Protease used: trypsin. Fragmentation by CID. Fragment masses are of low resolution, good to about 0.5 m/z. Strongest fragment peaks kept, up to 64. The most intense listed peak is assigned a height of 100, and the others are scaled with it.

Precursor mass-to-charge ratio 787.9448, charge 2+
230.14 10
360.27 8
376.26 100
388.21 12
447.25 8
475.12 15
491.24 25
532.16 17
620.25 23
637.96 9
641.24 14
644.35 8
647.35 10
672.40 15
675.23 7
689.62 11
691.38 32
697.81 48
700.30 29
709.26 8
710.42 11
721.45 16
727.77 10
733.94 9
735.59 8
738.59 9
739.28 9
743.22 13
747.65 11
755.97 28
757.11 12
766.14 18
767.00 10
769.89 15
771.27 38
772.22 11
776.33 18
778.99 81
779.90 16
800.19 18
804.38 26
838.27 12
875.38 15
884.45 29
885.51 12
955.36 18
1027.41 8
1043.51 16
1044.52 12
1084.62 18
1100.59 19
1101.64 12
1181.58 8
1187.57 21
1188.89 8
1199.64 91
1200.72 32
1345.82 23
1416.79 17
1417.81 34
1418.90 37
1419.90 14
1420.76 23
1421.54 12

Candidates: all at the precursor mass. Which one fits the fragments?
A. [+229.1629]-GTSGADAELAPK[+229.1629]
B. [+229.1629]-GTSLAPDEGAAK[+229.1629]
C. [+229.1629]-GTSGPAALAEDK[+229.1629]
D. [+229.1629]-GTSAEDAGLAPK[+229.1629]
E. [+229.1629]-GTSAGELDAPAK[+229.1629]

Result: C, [+229.1629]-GTSGPAALAEDK[+229.1629]. How many b and y ions match? 9 for A, 9 for B, 19 for C, 8 for D and 8 for E.

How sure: very high, 99%
Interpreted peaks:
  376.26 y1
  491.24 y2
  620.25 y3
  691.38 y4
  804.38 y5
  875.38 y6
  1043.51 y8
  1100.59 y9
  1187.57 y10
  388.21 b2
  475.12 b3
  532.16 b4
  700.30 b6
  771.27 b7
  884.45 b8
  955.36 b9
  1084.62 b10
  1199.64 b11
  1181.58 b11-H2O
  360.27 a2
  447.25 a3
  778.99 precursor-H2O^2
  772.22 b7 13C
  885.51 b8 13C
  1044.52 y8 13C
  1101.64 y9 13C
  1200.72 b11 13C